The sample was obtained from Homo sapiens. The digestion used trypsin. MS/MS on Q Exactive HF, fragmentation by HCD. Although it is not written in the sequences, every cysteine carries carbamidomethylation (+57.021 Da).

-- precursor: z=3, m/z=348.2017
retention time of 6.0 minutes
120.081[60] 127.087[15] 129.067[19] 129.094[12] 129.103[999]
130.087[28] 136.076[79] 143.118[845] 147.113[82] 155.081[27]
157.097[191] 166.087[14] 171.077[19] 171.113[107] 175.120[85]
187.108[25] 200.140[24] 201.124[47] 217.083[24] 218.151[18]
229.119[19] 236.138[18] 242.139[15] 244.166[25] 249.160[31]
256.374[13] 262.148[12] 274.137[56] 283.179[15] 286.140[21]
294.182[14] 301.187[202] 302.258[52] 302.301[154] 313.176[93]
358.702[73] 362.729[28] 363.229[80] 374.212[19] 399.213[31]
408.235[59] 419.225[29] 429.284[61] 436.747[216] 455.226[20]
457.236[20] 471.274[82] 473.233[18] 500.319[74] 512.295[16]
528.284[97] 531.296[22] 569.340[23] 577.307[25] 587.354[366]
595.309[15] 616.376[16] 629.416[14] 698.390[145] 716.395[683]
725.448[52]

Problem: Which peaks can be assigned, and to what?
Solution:
147.113  y1 +K
244.166  y2 +P
301.187  y3 +G
429.284  y4 +K
500.319  y5 +A
587.354  y6 +S
294.182  y6^2+
716.395  y7 +E
358.702  y7^2+
408.235  y8^2+ +V
436.747  y9^2+ +G
171.113  b2 +GL
129.103  y1-H2O
130.087  y1-NH3
283.179  y3-H2O
569.340  y6-H2O
698.390  y7-H2O
143.118  a2
200.140  a3
127.087  int. GP-CO
155.081  int. GP
157.097  int. GV
201.124  int. VE-CO
217.083  int. ES
229.119  int. VE
286.140  int. GVE

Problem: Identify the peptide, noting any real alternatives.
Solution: GLGVESAKGPK [very strong, 99%]

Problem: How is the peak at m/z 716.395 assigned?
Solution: It is y7 at m/z 716.395: the last 7 residues (ESAKGPK), charge 1+.

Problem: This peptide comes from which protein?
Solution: Isoform L-MPZ of Myelin protein P0 (MPZ, P25189-2), residues 258 to 268.

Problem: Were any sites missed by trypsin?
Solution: Uncut after K8; total 1.

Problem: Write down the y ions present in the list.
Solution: y1, y2, y3, y4, y5, y6, y7, y8 and y9.